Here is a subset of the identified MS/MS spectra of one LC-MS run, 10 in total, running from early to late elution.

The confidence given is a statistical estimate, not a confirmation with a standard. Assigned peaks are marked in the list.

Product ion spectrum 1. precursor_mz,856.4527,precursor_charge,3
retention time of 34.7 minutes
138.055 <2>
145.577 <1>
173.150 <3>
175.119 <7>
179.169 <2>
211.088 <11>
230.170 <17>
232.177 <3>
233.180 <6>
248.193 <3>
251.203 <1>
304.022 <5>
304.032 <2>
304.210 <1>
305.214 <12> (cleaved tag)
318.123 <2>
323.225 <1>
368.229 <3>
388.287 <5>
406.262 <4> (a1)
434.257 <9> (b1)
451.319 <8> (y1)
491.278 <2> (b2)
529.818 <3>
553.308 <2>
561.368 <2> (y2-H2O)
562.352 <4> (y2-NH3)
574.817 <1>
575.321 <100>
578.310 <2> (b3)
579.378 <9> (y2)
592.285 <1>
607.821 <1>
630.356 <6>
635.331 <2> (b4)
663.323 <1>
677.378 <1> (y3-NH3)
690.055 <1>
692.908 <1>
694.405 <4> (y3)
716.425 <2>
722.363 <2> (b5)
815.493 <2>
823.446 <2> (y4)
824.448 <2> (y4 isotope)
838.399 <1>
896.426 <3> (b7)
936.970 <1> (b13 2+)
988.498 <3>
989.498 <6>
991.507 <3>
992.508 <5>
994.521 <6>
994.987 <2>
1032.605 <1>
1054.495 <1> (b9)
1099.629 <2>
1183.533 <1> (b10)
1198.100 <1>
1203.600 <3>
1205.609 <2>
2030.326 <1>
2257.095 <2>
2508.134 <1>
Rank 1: [+304.2071]-EGSGSSSTGEQK[+304.2071]EDQK[+304.2071] at M+1
Match confidence: near certain
Lower-ranked matches: none in contention
Molecular formula: C87[13C]21H179N23[15N]6O41

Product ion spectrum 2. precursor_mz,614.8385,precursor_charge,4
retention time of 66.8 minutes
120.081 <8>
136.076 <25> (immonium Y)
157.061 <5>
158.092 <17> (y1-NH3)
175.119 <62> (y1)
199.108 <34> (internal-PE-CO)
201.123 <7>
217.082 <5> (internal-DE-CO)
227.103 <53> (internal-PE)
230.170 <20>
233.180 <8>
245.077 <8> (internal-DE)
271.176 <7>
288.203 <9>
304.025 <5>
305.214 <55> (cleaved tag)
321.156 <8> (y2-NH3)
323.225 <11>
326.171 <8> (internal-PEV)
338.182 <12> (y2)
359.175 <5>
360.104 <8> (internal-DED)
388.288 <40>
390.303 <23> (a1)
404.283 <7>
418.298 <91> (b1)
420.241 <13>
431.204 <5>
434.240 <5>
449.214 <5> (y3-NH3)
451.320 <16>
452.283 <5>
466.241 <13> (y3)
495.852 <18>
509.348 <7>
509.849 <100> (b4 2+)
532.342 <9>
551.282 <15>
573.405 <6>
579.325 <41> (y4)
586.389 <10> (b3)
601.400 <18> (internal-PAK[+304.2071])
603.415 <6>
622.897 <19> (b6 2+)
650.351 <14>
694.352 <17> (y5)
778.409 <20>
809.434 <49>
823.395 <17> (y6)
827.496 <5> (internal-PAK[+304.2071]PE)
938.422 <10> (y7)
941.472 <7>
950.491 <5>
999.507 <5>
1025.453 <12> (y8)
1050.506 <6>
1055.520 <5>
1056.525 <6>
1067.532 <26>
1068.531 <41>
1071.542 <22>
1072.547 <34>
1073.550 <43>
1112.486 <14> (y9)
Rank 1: [+304.2071]-LPAK[+304.2071]PEVSSDEDIQYR at M+1
Match confidence: near certain
Lower-ranked matches: none in contention
Molecular formula: C96[13C]14H177N23[15N]4O35

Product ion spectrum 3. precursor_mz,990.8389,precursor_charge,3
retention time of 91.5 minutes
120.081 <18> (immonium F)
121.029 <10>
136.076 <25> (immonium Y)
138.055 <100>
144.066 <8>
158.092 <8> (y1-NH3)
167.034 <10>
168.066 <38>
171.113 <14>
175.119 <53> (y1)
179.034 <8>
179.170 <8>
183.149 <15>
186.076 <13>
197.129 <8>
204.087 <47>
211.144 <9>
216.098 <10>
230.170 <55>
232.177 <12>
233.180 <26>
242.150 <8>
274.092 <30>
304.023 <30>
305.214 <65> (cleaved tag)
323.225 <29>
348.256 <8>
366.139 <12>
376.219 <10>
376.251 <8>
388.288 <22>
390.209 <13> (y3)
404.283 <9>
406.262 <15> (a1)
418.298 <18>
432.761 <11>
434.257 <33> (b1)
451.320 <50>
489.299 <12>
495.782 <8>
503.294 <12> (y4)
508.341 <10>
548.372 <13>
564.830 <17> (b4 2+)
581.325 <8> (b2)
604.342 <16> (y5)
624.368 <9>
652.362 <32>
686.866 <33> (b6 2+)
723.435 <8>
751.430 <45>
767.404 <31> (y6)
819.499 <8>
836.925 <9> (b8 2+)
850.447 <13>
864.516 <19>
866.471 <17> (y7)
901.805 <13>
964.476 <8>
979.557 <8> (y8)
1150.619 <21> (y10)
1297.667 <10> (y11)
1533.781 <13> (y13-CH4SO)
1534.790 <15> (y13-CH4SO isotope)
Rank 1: [+304.2071]-EFK[+304.2071]DEDWNM[+15.9949]GNIVYTLTNR at M+1
Match confidence: near certain
Lower-ranked matches: none in contention
Molecular formula: C119[13C]14H203N29[15N]4O41S

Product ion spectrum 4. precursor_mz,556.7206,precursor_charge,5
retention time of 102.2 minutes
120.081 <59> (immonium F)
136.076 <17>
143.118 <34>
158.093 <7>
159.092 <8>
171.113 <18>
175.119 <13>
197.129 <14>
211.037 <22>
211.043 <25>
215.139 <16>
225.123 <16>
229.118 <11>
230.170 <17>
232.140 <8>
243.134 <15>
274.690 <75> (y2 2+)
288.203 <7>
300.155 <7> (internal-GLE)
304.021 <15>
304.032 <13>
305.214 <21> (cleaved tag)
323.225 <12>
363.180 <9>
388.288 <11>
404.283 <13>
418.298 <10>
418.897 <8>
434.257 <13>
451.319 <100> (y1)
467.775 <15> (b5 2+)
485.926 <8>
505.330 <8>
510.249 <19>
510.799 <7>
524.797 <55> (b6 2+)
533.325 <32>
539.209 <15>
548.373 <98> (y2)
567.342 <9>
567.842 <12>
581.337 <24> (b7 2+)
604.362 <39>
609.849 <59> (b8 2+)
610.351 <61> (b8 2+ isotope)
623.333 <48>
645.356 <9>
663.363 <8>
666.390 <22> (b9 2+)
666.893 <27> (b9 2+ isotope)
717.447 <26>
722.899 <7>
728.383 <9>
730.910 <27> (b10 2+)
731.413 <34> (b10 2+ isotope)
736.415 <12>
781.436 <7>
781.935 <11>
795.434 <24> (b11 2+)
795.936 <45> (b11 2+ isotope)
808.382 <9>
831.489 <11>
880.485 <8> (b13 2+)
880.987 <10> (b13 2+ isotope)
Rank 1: [+304.2071]-RPFTQNLGLEELGIELDPK[+304.2071] at M+2
Match confidence: near certain
Lower-ranked matches: none in contention
Molecular formula: C113[13C]14H207N27[15N]4O37

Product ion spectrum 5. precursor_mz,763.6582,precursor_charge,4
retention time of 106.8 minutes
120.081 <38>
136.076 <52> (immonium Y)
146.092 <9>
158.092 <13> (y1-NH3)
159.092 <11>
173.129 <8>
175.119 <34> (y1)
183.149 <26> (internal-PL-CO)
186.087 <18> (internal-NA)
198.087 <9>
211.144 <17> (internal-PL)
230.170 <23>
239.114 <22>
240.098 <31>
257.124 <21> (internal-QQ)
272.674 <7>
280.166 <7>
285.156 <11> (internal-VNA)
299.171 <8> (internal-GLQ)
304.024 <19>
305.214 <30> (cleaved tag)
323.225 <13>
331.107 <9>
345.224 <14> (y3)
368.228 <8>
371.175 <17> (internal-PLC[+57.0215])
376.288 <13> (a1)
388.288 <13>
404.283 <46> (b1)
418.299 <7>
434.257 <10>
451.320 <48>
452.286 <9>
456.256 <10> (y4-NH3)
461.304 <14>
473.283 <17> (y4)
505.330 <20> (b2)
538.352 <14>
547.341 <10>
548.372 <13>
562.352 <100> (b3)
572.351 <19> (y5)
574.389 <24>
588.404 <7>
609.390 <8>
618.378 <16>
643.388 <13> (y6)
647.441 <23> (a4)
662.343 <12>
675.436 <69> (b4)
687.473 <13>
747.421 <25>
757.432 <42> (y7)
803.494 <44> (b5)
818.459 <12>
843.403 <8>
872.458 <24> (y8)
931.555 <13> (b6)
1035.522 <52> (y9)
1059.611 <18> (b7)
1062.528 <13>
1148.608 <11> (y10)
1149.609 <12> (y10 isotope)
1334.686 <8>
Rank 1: [+304.2071]-VTGLQQQPLC[+57.0215]TSVNAIYDNAVQGLR at M+2
Match confidence: very likely
Lower-ranked matches: none in contention
Molecular formula: C125[13C]7H218N36[15N]2O42S

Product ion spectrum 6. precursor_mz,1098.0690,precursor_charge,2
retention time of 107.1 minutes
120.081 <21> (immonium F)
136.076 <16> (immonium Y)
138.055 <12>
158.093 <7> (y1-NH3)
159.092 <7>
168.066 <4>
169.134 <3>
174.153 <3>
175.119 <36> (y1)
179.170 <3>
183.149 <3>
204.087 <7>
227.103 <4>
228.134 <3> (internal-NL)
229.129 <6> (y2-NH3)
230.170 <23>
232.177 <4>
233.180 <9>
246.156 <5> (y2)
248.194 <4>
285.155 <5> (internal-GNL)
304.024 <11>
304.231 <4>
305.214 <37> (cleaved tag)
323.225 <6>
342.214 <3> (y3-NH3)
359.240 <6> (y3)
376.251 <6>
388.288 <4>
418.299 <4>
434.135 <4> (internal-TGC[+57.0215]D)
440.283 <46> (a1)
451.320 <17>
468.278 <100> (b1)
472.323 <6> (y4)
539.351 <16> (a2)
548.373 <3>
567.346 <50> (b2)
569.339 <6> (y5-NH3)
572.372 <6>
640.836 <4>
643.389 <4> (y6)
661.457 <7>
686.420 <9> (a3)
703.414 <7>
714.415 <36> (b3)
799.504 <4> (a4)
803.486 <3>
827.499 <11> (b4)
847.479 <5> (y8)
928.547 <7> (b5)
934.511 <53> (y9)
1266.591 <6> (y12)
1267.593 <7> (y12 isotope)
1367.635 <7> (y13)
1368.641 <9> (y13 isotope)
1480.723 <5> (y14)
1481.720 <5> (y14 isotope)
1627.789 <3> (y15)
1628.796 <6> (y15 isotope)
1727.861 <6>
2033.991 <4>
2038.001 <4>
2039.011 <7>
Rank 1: [+304.2071]-YVFITGC[+57.0215]DSGFGNLLAR at M+1
Match confidence: near certain
Lower-ranked matches: none in contention
Molecular formula: C93[13C]7H153N23[15N]2O28S

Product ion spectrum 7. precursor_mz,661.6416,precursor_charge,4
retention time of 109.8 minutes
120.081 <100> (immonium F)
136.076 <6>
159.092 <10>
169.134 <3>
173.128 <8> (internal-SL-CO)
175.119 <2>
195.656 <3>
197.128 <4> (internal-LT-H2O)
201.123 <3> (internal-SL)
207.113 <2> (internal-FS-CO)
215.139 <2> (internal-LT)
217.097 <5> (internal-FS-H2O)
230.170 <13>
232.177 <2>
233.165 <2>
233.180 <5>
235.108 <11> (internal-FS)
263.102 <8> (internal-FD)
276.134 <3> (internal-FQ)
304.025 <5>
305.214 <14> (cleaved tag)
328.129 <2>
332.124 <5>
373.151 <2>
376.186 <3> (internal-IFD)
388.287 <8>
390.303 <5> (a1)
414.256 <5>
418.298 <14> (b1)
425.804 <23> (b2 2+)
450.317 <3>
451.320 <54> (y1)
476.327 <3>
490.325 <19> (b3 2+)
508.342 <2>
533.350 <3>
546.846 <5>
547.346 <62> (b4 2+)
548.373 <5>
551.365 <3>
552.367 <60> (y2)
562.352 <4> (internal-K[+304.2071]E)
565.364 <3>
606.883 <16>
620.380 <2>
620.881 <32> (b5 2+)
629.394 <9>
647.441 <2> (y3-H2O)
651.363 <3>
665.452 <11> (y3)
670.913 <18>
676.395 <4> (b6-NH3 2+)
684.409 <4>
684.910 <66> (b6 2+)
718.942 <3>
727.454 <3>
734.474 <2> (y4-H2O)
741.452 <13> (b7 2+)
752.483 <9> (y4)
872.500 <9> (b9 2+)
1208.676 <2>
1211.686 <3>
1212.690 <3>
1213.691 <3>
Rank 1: [+304.2071]-IK[+304.2071]ENFQIFDFSLTK[+304.2071] at M+1
Match confidence: near certain
Lower-ranked matches: none in contention
Molecular formula: C106[13C]21H199N21[15N]6O32

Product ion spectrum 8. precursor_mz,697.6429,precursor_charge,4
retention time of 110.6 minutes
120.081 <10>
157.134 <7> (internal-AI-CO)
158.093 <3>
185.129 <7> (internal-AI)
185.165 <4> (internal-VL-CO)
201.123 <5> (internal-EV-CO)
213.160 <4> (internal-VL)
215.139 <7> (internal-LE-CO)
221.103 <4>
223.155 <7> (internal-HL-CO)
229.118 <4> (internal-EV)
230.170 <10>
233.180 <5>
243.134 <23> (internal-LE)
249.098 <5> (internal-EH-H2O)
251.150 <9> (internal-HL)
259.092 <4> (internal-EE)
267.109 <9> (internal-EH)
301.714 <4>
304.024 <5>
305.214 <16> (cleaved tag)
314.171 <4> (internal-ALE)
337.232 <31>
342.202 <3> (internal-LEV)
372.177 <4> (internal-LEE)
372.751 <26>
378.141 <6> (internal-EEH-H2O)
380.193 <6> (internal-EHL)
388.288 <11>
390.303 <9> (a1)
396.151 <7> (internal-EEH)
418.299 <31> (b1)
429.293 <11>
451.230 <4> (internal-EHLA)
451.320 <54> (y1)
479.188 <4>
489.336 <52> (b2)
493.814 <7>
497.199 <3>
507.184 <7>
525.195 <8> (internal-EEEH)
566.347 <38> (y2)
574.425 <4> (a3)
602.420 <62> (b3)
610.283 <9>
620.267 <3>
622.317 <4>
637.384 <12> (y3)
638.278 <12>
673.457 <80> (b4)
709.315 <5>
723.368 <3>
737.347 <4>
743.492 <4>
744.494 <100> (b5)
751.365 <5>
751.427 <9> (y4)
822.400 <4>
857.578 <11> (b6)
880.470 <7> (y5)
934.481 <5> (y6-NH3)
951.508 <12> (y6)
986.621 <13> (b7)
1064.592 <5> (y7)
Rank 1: [+304.2071]-IAIAALEVLEEEHLAENADK[+304.2071] at M+1
Match confidence: near certain
Lower-ranked matches: none in contention
Molecular formula: C111[13C]14H206N26[15N]4O40

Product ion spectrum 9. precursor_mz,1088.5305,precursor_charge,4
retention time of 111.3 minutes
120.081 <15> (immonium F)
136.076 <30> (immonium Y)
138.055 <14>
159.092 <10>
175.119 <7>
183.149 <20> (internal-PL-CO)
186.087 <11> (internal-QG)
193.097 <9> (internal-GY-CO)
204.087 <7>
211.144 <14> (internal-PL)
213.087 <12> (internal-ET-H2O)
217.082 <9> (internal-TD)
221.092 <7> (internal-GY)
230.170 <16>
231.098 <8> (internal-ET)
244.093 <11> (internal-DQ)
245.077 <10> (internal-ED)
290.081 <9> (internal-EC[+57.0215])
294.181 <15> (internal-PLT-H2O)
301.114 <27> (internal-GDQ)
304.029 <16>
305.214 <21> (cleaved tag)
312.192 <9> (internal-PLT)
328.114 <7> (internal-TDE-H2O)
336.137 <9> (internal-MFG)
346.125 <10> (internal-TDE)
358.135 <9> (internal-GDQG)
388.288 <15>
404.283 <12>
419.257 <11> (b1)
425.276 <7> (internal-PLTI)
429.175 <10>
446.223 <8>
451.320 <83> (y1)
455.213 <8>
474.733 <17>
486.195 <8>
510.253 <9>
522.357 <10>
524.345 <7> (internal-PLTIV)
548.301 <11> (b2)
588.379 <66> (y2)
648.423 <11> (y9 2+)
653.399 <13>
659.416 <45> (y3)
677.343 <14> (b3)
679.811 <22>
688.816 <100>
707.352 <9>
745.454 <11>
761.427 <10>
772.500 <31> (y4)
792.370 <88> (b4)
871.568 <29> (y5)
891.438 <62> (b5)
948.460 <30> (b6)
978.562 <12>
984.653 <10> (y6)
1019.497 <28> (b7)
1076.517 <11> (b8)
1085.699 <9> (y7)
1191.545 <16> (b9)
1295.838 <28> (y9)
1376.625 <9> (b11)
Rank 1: [+304.2071]-NEEDVGAGDQGLMFGYATDETEEC[+57.0215]MPLTIVLAHK[+304.2071] at M+2
Match confidence: near certain
Lower-ranked matches: none in contention
Molecular formula: C175[13C]14H296N42[15N]4O64S3

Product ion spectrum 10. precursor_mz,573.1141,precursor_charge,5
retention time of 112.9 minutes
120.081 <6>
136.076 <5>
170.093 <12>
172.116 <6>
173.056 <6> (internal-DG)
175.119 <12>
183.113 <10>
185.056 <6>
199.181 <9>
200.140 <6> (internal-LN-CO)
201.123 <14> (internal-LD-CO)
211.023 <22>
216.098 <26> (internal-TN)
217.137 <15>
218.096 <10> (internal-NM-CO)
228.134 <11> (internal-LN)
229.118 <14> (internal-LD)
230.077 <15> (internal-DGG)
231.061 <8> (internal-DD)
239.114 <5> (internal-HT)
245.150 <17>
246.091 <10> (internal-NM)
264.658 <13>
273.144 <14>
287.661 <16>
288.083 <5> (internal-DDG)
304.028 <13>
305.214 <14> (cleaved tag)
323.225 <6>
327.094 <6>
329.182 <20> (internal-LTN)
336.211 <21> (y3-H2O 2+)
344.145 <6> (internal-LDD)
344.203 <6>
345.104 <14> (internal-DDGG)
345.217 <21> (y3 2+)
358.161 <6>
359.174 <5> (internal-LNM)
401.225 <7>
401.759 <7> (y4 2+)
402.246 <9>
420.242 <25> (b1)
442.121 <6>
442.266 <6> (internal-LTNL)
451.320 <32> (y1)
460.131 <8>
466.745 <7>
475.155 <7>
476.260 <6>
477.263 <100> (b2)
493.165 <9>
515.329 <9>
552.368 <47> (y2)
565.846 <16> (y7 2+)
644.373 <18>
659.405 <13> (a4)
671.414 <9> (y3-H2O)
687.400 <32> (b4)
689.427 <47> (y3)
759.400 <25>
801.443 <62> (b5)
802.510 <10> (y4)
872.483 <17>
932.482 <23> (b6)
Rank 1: [+304.2071]-DGPLNMILDDGGDLTNLIHTK[+304.2071] at M+1
Match confidence: near certain
Lower-ranked matches: none in contention
Molecular formula: C112[13C]14H208N28[15N]4O40S

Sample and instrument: Sample: Rattus norvegicus. Male Wistar rats were fed the direct thyroid toxicant propylthiouracil or the indirect toxicant phenytoin at two doses for 2 or 4 weeks, or 4 weeks plus 2 weeks recovery, with vehicle-diet controls, to study thyroid toxicity by multi-omics. Liver and thyroid proteomes were measured in TMTpro 16-plex mixes, each combining treatment groups, controls and a pooled reference. The runs here are the two fractions of one liver TMT mix. The sample: strain: Wistar (RjHan:WI), male; material: liver; fraction: 2. The protein sample was treated with trypsin for digestion. These are HCD spectra acquired on Q Exactive HF.